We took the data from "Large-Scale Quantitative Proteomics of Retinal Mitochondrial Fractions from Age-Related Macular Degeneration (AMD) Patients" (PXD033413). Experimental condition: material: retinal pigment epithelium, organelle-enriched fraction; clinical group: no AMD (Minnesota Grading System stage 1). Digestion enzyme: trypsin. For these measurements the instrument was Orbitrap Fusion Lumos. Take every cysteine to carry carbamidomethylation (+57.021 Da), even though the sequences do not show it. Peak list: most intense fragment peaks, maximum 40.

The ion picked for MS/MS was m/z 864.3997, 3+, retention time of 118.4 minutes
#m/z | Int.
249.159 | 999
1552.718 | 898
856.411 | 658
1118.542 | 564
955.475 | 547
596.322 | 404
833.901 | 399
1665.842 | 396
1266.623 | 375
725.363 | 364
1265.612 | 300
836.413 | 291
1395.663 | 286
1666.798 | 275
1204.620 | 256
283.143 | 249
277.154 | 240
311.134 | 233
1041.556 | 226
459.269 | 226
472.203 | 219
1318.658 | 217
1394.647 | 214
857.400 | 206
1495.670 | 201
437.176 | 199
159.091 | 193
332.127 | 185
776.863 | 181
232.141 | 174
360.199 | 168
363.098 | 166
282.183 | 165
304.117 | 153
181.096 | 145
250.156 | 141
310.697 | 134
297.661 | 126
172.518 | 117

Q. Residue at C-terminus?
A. Residue: arginine (R).

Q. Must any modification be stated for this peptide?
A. Nope.

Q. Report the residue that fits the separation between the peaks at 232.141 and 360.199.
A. The two peaks differ by 128.058; this matches glutamine (Q), residue mass 128.059.

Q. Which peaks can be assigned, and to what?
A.
y(2)	232.141
y(3)	360.199
y(4)	459.269
y(5)	596.322
y(6)	725.363
y(7)	856.411
y(8)	955.475
y(9)	1118.542
y(10)	1265.612
y(11)	1394.647
y(13)	1552.718
y(13)^2	776.863
b(2)	277.154
a(2)	249.159
int. CSD	363.098
y(10)+i	1266.623

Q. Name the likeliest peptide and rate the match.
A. {"LYCSDTSVIGTEFYVMEHVQGR": "confident, 99%"}

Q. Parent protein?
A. Acyl-CoA dehydrogenase family member 11 (ACAD11, Q709F0), residues 106 to 127.

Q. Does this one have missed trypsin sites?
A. Missed sites: 0.

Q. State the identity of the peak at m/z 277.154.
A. The signal at m/z 277.154 corresponds to b(2), namely the first 2 residues (LY), charge 1+.

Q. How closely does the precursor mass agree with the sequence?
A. The error is -2.3 ppm relative to the theoretical m/z of 864.4017.